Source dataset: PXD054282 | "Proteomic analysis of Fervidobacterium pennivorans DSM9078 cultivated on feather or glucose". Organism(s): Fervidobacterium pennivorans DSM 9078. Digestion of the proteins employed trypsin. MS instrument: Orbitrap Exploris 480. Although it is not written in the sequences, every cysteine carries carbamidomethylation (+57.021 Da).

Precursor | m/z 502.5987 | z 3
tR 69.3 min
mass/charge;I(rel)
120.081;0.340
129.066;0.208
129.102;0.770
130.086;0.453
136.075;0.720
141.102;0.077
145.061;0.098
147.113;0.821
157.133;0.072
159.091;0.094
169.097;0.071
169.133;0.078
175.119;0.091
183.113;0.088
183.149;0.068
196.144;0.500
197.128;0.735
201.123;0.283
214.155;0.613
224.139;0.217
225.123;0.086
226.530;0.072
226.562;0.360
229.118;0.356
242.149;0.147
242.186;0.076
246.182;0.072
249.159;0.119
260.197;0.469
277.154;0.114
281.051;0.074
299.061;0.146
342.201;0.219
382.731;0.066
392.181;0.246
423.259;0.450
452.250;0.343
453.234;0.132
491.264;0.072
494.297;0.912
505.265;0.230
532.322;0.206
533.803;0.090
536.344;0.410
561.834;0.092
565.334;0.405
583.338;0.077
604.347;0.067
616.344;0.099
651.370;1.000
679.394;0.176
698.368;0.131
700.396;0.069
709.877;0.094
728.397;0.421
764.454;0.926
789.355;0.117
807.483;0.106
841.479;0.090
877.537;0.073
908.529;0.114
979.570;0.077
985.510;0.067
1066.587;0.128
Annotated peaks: y1-H2O (129.102), y1-NH3 (130.086), b2 (145.061), y1 (147.113), y2 (246.182), y4 (491.264), y5 (604.347), y12++ (709.877), b7 (789.355)
Best match: SGMDRLEIINMVK
Probability: 0.85
Runners-up: another sequence or form, 0.15
Calculated monoisotopic mass: 1504.7742 Da; Mass error: +0.1 ppm; Share of listed intensity explained: 16%; Species: Fervidobacterium pennivorans; Cleavage: one end was not made by the enzyme; Residues the ladder does not order: M3-E7, N10-M11